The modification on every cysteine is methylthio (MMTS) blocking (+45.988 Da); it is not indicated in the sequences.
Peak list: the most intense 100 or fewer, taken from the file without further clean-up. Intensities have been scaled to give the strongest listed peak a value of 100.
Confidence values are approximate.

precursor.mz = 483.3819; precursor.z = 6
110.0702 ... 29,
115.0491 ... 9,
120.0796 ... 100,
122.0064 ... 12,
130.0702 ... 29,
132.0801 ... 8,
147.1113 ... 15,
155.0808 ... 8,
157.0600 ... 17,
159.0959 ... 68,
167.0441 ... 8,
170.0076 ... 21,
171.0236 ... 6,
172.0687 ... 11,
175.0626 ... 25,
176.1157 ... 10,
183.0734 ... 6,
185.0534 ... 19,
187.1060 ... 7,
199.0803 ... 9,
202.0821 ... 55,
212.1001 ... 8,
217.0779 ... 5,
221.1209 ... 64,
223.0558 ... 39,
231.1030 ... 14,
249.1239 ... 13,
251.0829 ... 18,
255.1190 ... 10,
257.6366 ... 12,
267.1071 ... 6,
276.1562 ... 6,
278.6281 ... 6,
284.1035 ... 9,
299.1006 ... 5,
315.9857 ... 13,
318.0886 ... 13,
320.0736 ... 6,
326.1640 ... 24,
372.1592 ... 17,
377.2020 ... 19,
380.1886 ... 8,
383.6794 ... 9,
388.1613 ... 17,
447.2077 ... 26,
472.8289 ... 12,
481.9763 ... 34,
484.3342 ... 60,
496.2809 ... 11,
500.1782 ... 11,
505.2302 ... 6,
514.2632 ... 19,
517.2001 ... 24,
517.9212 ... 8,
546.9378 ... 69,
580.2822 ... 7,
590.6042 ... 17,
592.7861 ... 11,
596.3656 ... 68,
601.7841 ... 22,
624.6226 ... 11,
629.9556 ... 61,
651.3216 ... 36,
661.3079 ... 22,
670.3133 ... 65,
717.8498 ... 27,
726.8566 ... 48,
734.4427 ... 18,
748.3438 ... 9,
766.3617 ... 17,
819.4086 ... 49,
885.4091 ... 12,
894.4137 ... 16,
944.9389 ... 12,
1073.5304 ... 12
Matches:
- SNWEAGNTFTCSVLHEGLHN[Deamidated]HHTEK (prob. 0.98)
Molecular formula: C123H179N37O41S2; Backbone bonds with an ion: 17 of 24; Measured neutral mass: 2894.248 Da; Residues whose order the peaks leave open: S1-N2, A5-F9, G17-H19
Annotated peaks:
147.1113 y(1)
276.1562 y(2)
377.2020 y(3)
514.2632 y(4)
257.6366 y(4)++
651.3216 y(5)
326.1640 y(5)++
766.3617 y(6)
383.6794 y(6)++
1073.5304 y(9)
601.7841 y(10)++
670.3133 y(11)++
447.2077 y(11)+++
726.8566 y(12)++
517.9212 y(13)+++
546.9378 y(14)+++
894.4137 y(15)++
944.9389 y(16)++
202.0821 b(2)
388.1613 b(3)
517.2001 b(4)
130.0702 y(2)-NH3++
249.1239 y(4)-NH3++
748.3438 y(6)-H2O
885.4091 y(7)-H2O
592.7861 y(10)-H2O++
661.3079 y(11)-H2O++
717.8498 y(12)-H2O++
185.0534 b(2)-NH3
500.1782 b(4)-NH3
267.1071 int HE
110.0702 H immonium
120.0796 F immonium

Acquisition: Proteins were subjected to digestion with trypsin. The data come from LTQ Orbitrap Elite.